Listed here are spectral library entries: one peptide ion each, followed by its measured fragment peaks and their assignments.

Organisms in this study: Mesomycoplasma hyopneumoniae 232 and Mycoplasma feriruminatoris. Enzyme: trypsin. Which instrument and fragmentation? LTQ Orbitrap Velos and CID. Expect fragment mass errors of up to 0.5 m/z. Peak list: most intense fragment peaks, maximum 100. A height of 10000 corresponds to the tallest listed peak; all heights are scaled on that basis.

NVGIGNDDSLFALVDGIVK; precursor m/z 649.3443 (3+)
743.45	10000 [y7]
659.08	8086 [b13++]
566.93	7666 [b11++]
985.42	7100 [b10]
602.45	7046 [b12++]
851.28	6855 [b17++]
531.28	6763 [y5]
900.66	5947 [b18++]
708.65	5659 [b14++]
867.24	5630 [y17++]
814.54	5337 [y8]
744.48	4744 [y7 M+1]
416.24	4111 [y4]
986.52	3855 [b10 M+1]
815.46	3391 [y8 M+1]
868.08	3062
481.37	2866 [y9++]
794.65	2576 [b16++]
1203.68	2496 [b12]
782.27	2426 [y15++]
532.35	2220 [y5 M+1]
961.64	2191 [y9]
968.57	1990
1132.56	1697 [b11]
872.38	1683 [b9]
1204.60	1527 [b12 M+1]
493.42	1476 [b10++]
873.42	1460
709.40	1459
484.12	1382
385.19	1340
659.87	1316
796.70	1281
246.17	1266 [y2]
766.17	1265 [b15++]
962.63	1199 [y9 M+1]
567.72	1190
612.44	1079 [y6-H2O]
786.25	1050
854.40	1000 [b9-H2O]
858.06	985 [y17-H2O++]
969.47	973
538.20	904 [y10++ or b6-NH3]
603.40	891
967.60	889
484.84	884
1133.60	856 [b11 M+1]
555.33	844 [b6]
408.04	837 [y8++]
605.86	829
855.43	820
272.14	820
593.55	811
1316.69	801 [b13]
745.57	801
271.19	790 [b3]
769.04	786
727.22	773
417.24	764 [y4 M+1]
901.56	764
844.49	760
622.53	749
549.65	746
1205.68	734
214.03	731 [b2]
839.06	724
1317.60	696 [b13 M+1]
614.47	682
837.23	673
826.93	665
537.26	660 [b6-H2O]
795.45	660
851.92	651
384.30	648 [b4]
594.32	639
750.37	610
551.69	598
604.51	597
823.61	591
557.43	541
783.00	540
836.22	536
820.38	535
356.21	522 [a4]
286.12	518
552.69	516
550.33	514
619.87	512
916.38	500
785.18	499
816.33	495
558.47	494
938.48	493
817.29	481
852.74	473
736.76	471
536.31	469
533.38	466
545.37	464
837.98	457
Conf.: secure

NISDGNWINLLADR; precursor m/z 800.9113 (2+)
701.39	10000 [y6]
753.48	7734
1373.70	6938 [y12]
814.47	6729 [y7]
543.34	5146
1000.55	4136 [y8]
1374.70	3442 [y12 M+1]
474.27	3174 [y4]
1140.63	2991
938.55	2812
1039.61	2583
824.53	2463
361.26	2407 [y3]
770.37	2263 [b7-NH3]
1058.62	2230
1171.64	2192 [y10]
848.45	2014
587.40	1901 [y5]
687.32	1890 [y12++]
883.48	1890 [b8-NH3]
678.83	1764
1286.62	1743 [y11]
1268.76	1643
815.50	1569 [y7 M+1]
900.49	1539 [b8]
702.43	1537 [y6 M+1]
769.47	1477
830.56	1442
1110.57	1412 [b10-NH3]
333.19	1247
1223.71	1179 [b11-NH3]
1253.81	1081
754.49	1031
1040.61	1006
1001.60	995 [y8 M+1]
687.93	961
1114.75	948 [y9]
866.50	883
1240.68	873 [b11]
668.11	863
1287.74	850 [y11 M+1]
1241.77	812 [b11 M+1]
1356.70	793 [y12-NH3]
1172.66	783 [y10 M+1]
743.88	773 [y13++]
1127.66	754 [b10]
813.47	734
752.41	722
1311.68	716 [b12]
884.43	673 [b8-NH3 M+1]
1104.59	673
601.42	668
1093.56	661
348.23	659
544.42	649
1023.64	648
742.46	633
556.17	611
759.44	586
1454.86	574
656.43	563
1355.81	552
584.34	550 [b6-NH3]
1022.52	535
831.52	534
774.71	533
735.39	517
882.59	481
683.45	479 [y6-H2O]
865.44	438
901.46	437 [b8 M+1]
1111.52	430 [b10-NH3 M+1]
645.43	427
290.19	425 [y2]
939.59	425
812.46	416
1075.61	415
997.56	413
567.27	411
741.52	409
562.17	399
1254.67	397
618.36	396
676.92	393
1105.66	373
771.41	363 [b7-NH3 M+1]
1141.64	360
1041.70	359
461.27	356
560.29	353
1251.76	349
552.93	349
609.54	349
855.46	349
661.46	338
1059.63	332
430.16	326 [b4]
1224.70	326 [b11-NH3 M+1]
1269.76	324
1014.51	320 [b9]
Conf.: secure